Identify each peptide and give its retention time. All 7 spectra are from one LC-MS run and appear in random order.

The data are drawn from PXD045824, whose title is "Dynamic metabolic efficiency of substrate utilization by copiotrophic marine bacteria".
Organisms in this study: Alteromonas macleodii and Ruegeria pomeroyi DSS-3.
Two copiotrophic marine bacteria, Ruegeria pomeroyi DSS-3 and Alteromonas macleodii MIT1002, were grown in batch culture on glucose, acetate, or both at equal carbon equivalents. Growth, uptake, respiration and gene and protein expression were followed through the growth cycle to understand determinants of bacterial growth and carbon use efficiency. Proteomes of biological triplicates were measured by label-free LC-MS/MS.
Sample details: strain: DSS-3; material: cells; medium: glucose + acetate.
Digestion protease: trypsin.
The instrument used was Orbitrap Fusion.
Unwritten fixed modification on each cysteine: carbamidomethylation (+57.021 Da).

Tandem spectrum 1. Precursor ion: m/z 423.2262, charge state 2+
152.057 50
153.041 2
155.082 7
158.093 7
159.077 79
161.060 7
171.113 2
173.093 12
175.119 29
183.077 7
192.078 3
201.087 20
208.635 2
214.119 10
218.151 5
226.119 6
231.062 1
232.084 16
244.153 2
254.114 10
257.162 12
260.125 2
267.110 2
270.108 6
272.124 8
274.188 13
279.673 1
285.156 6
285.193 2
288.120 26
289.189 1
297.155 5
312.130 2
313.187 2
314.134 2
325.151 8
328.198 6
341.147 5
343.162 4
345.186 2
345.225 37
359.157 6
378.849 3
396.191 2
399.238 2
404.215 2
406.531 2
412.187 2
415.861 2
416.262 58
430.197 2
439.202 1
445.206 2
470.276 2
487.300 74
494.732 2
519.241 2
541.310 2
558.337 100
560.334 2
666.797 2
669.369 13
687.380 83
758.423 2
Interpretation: SAEAAAAVR 99%
Annotation: 175.119: y1, 274.188: y2, 345.225: y3, 416.262: y4, 208.635: y4 2+, 487.300: y5, 244.153: y5 2+, 558.337: y6, 279.673: y6 2+, 687.380: y7, 758.423: y8, 159.077: b2, 288.120: b3, 359.157: b4, 430.197: b5, 158.093: y1-NH3, 257.162: y2-NH3, 328.198: y3-NH3, 399.238: y4-NH3, 470.276: y5-NH3, 541.310: y6-NH3, 669.369: y7-H2O, 270.108: b3-H2O, 341.147: b4-H2O, 412.187: b5-H2O, 260.125: a3, 171.113: int. AV, 173.093: int. AE-CO, 183.077: int. AE-H2O, 201.087: int. AE, 214.119: int. AAA, 254.114: int. AEA-H2O, 272.124: int. AEA, 285.156: int. AAAA, 313.187: int. AAAV, 343.162: int. AEAA
tR = 30.9 min

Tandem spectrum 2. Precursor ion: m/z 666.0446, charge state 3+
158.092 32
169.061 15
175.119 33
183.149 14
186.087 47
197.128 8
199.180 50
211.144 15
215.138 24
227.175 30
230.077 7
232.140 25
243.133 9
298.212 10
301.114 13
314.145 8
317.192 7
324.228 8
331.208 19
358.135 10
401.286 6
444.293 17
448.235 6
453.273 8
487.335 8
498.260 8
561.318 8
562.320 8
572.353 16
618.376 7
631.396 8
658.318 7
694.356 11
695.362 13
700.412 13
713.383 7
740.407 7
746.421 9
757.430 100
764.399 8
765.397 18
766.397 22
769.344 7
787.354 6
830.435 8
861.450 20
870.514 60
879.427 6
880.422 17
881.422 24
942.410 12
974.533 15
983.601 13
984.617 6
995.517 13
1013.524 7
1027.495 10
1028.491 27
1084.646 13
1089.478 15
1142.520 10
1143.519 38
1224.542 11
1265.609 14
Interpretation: IIAANTEAQTLLGQQIVGR 99%
Annotation: 175.119: y1, 232.140: y2, 331.208: y3, 444.293: y4, 572.353: y5, 700.412: y6, 757.430: y7, 870.514: y8, 983.601: y9, 1084.646: y10, 227.175: b2, 298.212: b3, 713.383: b7, 1013.524: b10, 158.092: y1-NH3, 740.407: y7-NH3, 995.517: b10-H2O, 199.180: a2, 186.087: int. AN, 197.128: int. TL-H2O, 215.138: int. TL, 314.145: int. GQQ
tR = 101.0 min

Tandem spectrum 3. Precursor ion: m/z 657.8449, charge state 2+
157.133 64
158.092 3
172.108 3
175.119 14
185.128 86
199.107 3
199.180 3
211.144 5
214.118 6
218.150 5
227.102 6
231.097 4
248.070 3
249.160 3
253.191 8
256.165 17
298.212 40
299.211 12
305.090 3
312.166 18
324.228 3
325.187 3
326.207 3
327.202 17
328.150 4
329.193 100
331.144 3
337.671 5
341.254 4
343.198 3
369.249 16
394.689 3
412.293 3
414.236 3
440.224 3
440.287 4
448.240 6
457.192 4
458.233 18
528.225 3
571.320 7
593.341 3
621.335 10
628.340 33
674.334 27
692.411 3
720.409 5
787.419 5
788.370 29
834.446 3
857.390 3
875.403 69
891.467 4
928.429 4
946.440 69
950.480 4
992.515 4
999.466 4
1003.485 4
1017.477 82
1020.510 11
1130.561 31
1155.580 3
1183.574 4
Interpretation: AIIAASCGLEPGR 99%
Annotation: 175.119: y1, 329.193: y3, 458.233: y4, 571.320: y5, 628.340: y6, 788.370: y7, 394.689: y7 2+, 875.403: y8, 946.440: y9, 1017.477: y10, 1130.561: y11, 185.128: b2, 298.212: b3, 369.249: b4, 440.287: b5, 158.092: y1-NH3, 312.166: y3-NH3, 440.224: y4-H2O, 857.390: y8-H2O, 928.429: y9-H2O, 999.466: y10-H2O, 157.133: a2, 341.254: a4, 412.293: a5, 199.107: int. EP-CO, 227.102: int. EP, 248.070: int. SC, 256.165: int. IAA, 305.090: int. SCG, 331.144: int. CGL, 343.198: int. IAAS
Probable second peptide in the scan: TRTVYVNGEYLPETEAK, charge 3, m/z 657.33; its peaks: 218.150: y2, 448.240: y4, 621.335: b5, 674.334: y6, 787.419: y7, 834.446: b7, 891.467: b8, 950.480: y8, 1020.510: b9, 1183.574: b10
tR = 66.8 min

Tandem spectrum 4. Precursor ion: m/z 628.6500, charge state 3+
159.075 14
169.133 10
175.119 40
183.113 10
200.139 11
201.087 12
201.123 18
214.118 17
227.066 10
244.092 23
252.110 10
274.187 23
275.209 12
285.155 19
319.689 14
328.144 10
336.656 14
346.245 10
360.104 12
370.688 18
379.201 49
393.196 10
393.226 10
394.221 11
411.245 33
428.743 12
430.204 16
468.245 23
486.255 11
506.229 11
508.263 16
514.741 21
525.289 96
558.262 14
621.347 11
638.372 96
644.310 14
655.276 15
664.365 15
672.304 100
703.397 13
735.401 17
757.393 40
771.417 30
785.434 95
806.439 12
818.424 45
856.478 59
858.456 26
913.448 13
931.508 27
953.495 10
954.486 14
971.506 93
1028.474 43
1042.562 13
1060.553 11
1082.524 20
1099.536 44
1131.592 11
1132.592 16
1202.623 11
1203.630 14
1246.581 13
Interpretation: ASDRQNLQDAFLNHVR 90%
Annotation: 175.119: y1, 274.187: y2, 411.245: y3, 525.289: y4, 638.372: y5, 319.689: y5 2+, 785.434: y6, 393.226: y6 2+, 856.478: y7, 428.743: y7 2+, 971.506: y8, 486.255: y8 2+, 159.075: b2, 430.204: b4, 558.262: b5, 672.304: b6, 336.656: b6 2+, 393.196: b7 2+, 913.448: b8, 1028.474: b9, 514.741: b9 2+, 1246.581: b11, 394.221: y3-NH3, 508.263: y4-NH3, 621.347: y5-NH3, 953.495: y8-H2O, 954.486: y8-NH3, 655.276: b6-NH3, 328.144: b6-NH3 2+, 506.229: b9-NH3 2+, 644.310: a6, 244.092: int. QD, 252.110: int. NH
Probable second peptide in the scan: EVKEPVAAEIDDELAKK, charge 3, m/z 628.67; its peaks: 275.209: y2, 346.245: y3, 703.397: y6, 818.424: y7, 931.508: y8, 1060.553: y9, 1131.592: y10, 1202.623: y11
tR = 76.7 min

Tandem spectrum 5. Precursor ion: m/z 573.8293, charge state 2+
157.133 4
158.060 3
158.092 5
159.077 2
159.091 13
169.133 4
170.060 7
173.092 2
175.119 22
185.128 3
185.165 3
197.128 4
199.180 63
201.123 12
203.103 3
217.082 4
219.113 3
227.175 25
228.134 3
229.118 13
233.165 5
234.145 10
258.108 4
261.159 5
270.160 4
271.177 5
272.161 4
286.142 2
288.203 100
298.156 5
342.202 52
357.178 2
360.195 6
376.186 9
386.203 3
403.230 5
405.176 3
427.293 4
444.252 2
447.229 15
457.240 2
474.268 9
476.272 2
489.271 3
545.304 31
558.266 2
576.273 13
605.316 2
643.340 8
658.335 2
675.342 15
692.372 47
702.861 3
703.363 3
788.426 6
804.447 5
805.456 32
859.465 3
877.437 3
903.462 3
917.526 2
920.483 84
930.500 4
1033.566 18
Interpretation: ILDLFAADLR 99%
Annotation: 175.119: y1, 288.203: y2, 403.230: y3, 474.268: y4, 545.304: y5, 692.372: y6, 805.456: y7, 920.483: y8, 1033.566: y9, 227.175: b2, 342.202: b3, 158.092: y1-NH3, 271.177: y2-NH3, 386.203: y3-NH3, 457.240: y4-NH3, 675.342: y6-NH3, 788.426: y7-NH3, 903.462: y8-NH3, 199.180: a2, 201.123: int. LD-CO, 219.113: int. FA, 229.118: int. LD, 233.165: int. LF-CO, 258.108: int. AAD, 261.159: int. LF, 376.186: int. DLF, 405.176: int. FAAD, 489.271: int. LDLF
Probable second peptide in the scan: WKTDEAAIKAELESK, charge 3, m/z 573.64; its peaks: 234.145: y2, 476.272: y4, 605.316: y5, 804.447: y7, 917.526: y8
tR = 115.9 min

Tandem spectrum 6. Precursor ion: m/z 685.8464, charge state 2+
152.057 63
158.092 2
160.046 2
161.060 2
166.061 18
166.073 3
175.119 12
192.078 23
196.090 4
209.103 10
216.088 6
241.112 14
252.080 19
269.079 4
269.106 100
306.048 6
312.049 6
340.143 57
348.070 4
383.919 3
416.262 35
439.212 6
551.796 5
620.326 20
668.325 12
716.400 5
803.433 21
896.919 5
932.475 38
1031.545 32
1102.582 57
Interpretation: MHAVESGKDLGAR 99%
Annotation: 175.119: y1, 416.262: y4, 716.400: y7, 803.433: y8, 932.475: y9, 1031.545: y10, 1102.582: y11, 551.796: y11 2+, 620.326: y12 2+, 269.106: b2, 340.143: b3, 439.212: b4, 158.092: y1-NH3, 241.112: a2, 209.103: int. HA
tR = 36.4 min

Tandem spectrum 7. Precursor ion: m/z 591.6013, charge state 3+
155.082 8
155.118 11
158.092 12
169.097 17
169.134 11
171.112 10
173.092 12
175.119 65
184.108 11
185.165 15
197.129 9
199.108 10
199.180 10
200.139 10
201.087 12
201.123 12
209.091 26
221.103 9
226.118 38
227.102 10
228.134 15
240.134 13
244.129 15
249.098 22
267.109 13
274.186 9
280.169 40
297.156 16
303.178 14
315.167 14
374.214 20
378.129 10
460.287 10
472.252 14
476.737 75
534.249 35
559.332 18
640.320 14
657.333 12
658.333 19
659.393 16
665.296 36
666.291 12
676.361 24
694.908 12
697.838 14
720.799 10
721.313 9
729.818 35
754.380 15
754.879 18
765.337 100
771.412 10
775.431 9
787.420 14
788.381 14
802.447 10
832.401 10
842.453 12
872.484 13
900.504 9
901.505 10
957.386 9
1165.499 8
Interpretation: DKAEFDDFMDERVR 99%
Annotation: 175.119: y1, 274.186: y2, 559.332: y4, 280.169: y4 2+, 476.737: y7 2+, 534.249: y8 2+, 665.296: y10 2+, 729.818: y11 2+, 765.337: y12 2+, 244.129: b2, 315.167: b3, 158.092: y1-NH3, 657.333: y5-NH3, 1165.499: y9-NH3, 226.118: b2-H2O, 227.102: b2-NH3, 297.156: b3-H2O, 173.092: int. AE-CO, 200.139: int. KA, 201.087: int. AE, 378.129: int. FDD
tR = 81.8 min